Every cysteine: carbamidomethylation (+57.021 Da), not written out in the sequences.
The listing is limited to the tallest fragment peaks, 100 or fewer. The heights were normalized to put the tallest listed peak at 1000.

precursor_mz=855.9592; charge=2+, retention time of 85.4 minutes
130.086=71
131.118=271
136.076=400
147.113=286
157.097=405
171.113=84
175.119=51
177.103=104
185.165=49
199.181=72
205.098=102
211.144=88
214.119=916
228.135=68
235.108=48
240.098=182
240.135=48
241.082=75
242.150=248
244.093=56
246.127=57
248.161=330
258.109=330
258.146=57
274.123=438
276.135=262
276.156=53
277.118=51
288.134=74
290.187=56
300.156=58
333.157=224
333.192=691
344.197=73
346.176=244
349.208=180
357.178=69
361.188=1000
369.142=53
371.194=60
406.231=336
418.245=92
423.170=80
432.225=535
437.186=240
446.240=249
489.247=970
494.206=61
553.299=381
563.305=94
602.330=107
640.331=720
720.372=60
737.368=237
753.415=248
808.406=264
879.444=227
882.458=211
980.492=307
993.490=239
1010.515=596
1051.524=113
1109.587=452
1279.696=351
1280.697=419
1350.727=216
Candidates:
1. (+43.01)-LGFAGLVQEISFGTTK - strong, 90%
Modified residues: carbamylation on the N-terminus | Chemical formula: C78H123N19O24 | Monoisotopic mass: 1709.8988 Da | Mass error: +2.9 ppm | Intensity explained: 72% | Bonds covered: 15 of 15 | Protein: T-complex protein 1 subunit epsilon (CCT5, P48643) | Taxon: Homo sapiens | Observed mass: 1709.904 Da
Marked peaks: 147.11 = y1, 248.16 = y2, 349.21 = y3, 406.23 = y4, 553.30 = y5, 640.33 = y6, 753.42 = y7, 882.46 = y8, 1010.52 = y9, 1109.59 = y10, 1279.70 = y12, 1350.73 = y13, 157.10 = b1, 214.12 = b2, 361.19 = b3, 432.23 = b4, 489.25 = b5, 602.33 = b6, 130.09 = y1-NH3, 993.49 = y9-NH3, 333.19 = a3, 171.11 = int. GL, 177.10 = int. GF-CO, 205.10 = int. GF, 228.14 = int. VQ, 235.11 = int. SF, 240.10 = int. QE-H2O, 242.15 = int. AGL, 258.11 = int. QE, 276.14 = int. GFA, 333.16 = int. GFAG, 357.18 = int. VQE, 371.19 = int. QEI, 1280.70 = y12 isotope

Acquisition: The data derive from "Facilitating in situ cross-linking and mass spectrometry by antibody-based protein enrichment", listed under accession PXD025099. The specimen is from Homo sapiens. Sample conditions: treatment: no cross-linker; extract: anti-CCT antibody immunoprecipitation. The enzyme used for digestion was trypsin. The peptide ions were fragmented by HCD; the mass spectrometer was Q Exactive HF.